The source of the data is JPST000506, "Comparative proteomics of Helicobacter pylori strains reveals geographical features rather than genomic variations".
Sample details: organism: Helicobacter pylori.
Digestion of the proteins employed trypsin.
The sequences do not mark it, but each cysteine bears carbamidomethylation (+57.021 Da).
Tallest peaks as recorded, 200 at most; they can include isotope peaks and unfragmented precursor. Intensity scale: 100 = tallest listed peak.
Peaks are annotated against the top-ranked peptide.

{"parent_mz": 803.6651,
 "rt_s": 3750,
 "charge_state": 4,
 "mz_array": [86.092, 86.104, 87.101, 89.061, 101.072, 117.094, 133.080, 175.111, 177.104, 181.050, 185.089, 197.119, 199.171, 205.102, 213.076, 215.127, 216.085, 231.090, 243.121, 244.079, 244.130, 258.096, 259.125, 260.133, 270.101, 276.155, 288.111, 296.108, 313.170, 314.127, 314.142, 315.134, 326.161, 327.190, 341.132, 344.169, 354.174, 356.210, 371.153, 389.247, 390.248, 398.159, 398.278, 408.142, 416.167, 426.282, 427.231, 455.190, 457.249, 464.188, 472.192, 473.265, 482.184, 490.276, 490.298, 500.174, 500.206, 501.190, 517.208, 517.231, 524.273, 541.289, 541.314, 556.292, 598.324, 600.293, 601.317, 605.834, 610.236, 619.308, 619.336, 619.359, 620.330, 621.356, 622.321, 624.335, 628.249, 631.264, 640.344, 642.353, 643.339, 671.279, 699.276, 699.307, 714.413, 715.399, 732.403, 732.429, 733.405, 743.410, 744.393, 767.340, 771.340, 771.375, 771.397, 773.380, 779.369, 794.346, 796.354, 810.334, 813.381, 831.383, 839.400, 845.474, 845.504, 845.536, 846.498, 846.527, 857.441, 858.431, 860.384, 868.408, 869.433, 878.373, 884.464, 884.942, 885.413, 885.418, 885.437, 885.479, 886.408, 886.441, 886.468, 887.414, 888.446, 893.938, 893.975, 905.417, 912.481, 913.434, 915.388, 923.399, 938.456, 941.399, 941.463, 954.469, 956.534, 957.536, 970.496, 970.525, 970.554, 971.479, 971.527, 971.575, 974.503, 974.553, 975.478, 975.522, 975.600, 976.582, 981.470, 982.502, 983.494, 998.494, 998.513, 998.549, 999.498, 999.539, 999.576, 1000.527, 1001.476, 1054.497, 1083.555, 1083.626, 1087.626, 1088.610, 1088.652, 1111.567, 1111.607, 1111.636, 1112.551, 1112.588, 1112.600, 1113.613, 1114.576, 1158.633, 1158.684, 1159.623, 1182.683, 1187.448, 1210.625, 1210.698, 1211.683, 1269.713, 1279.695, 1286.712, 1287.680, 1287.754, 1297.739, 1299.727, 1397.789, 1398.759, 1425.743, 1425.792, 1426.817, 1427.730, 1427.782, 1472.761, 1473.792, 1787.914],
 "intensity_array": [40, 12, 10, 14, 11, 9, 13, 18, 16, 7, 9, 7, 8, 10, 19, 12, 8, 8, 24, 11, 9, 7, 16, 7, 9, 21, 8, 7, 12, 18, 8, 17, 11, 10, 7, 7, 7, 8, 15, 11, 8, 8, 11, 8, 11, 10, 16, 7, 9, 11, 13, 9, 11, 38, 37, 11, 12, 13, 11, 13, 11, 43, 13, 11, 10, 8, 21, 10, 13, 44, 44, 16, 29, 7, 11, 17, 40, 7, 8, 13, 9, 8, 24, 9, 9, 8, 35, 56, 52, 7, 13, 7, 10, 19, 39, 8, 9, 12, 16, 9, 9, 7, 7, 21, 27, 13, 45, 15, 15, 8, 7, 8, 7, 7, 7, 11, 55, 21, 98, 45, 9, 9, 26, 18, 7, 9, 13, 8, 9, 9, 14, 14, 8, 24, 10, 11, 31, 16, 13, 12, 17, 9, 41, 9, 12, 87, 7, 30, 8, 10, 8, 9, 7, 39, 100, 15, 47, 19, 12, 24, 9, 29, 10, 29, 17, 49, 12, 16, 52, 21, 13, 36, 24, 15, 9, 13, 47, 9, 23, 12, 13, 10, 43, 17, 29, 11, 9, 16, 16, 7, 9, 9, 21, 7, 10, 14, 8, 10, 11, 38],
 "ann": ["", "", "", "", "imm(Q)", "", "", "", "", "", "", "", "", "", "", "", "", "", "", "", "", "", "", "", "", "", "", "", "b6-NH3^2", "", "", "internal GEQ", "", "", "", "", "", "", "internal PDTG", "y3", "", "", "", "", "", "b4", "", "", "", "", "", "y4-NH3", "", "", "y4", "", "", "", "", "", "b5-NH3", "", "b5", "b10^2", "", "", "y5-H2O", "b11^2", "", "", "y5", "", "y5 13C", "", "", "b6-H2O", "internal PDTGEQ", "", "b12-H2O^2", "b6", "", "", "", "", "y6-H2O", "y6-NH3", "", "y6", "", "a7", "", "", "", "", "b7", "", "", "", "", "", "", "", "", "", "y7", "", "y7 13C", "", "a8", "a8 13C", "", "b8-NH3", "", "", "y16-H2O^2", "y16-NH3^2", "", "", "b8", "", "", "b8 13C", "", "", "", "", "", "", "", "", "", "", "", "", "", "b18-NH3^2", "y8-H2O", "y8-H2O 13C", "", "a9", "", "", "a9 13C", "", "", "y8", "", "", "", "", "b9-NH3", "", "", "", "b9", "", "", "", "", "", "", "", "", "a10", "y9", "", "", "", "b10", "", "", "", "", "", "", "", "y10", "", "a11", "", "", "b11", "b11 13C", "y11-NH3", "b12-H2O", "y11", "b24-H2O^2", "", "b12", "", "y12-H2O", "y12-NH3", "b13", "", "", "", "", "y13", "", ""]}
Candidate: RLGVDTENLLVSQPDTGEQALEILETITR isolated at M+1 (75%); else RLGVDTENLLVSQPDTGEQ[+0.9840]ALEILETITR (10%)
Source protein: Protein RecA (recA, P42445) | Species: Helicobacter pylori | Observed mass: 3210.631 Da (M+1 peak)